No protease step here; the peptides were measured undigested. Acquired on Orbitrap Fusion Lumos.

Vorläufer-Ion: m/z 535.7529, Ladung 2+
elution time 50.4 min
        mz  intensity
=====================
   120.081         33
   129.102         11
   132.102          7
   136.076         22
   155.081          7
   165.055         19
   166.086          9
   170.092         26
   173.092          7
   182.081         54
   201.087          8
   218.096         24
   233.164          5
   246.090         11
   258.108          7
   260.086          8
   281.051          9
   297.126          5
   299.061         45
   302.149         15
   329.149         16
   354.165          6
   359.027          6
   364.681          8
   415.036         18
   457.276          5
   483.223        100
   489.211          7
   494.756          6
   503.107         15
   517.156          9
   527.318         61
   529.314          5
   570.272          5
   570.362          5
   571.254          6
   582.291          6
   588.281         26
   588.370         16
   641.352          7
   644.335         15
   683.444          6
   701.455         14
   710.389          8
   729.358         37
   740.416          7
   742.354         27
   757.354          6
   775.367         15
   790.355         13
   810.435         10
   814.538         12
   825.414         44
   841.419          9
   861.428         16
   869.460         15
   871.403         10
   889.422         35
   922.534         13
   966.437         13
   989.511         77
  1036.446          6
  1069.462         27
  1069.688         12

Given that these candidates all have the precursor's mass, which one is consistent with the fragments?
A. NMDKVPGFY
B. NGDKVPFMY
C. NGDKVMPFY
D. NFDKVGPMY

A - NMDKVPGFY. Ion types: b and y; matched: 11 for A, 2 for B, 4 for C and 2 for D.

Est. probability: 0.99
Peak labels: F immonium at 120.081, Y immonium at 136.076, y1 at 182.081, a2 at 218.096, b2 at 246.090, int(PGF) at 302.149, y2 at 329.149, y4 at 483.223, b4 at 489.211, b5-H2O at 570.272, b5-NH3 at 571.254, y5 at 582.291, b5 at 588.281, y6 at 710.389, b7 at 742.354, y7 at 825.414, a8 at 861.428, b8 at 889.422